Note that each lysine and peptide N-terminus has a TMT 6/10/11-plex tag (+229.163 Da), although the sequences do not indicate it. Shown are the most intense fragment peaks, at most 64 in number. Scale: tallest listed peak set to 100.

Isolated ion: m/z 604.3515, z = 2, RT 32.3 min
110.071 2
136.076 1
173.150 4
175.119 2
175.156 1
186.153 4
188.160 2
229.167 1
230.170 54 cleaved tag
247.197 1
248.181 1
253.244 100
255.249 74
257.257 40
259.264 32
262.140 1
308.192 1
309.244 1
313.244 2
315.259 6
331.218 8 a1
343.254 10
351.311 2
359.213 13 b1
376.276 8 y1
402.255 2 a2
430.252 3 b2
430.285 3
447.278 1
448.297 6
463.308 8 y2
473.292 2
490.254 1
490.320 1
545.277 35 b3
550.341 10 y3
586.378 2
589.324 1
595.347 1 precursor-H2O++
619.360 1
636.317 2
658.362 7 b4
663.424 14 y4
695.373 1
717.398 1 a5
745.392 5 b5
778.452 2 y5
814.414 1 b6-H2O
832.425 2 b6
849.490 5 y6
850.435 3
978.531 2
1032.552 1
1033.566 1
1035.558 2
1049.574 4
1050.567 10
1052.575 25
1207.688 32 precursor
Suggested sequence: EADLSSK - 0.99
Mods: only the fixed ones; Molecular formula: C46[13C]8H92N10[15N]2O18; Monoisotopic mass: 1206.6862 Da; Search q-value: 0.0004; Residues whose order the peaks leave open: none

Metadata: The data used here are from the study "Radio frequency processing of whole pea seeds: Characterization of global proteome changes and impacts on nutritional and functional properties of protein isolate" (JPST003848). This sample is of Lathyrus oleraceus subsp. oleraceus origin. The sample: material: seed protein isolate. The protease here was trypsin. Acquisition was done on Q Exactive.